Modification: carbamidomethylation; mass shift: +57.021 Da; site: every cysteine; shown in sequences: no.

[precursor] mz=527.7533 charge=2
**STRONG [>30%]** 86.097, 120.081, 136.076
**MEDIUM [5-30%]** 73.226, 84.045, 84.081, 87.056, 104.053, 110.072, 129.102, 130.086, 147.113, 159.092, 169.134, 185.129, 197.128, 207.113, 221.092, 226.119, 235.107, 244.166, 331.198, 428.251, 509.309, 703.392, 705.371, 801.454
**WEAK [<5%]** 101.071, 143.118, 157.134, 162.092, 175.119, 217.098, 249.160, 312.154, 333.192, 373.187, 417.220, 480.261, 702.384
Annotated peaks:
84.045,immonium Q-17
84.081,immonium K-17
101.071,immonium Q
120.081,immonium F
129.102,y1-18
130.086,y1-17
147.113,y1
159.092,immonium W
207.113,a2
217.098,b2-18
235.107,b2
333.192,y2
373.187,internal PQF
480.261,y3
705.371,y5
Suggested sequence: FSDPQFWK (prob. 99%)
Modified residues: none; Elemental formula: C52H67N11O13; Monoisotopic mass: 1053.4920 Da; Mass error: +0.1 ppm; Bonds covered: 5 of 7; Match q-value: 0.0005; Protein match: Antho-RFamide neuropeptides type 2 (NEMVEDRAFT_v1g1374, A7RPH2); Protein's organism: Nematostella vectensis; Observed mass: 1053.492 Da

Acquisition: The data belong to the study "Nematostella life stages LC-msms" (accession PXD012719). The biological material was derived from Nematostella vectensis. Protein digestion was performed with trypsin. Acquired on Q Exactive. These are deconvoluted peaks, so an ion of higher charge, the precursor included, can appear at its 1+ m/z.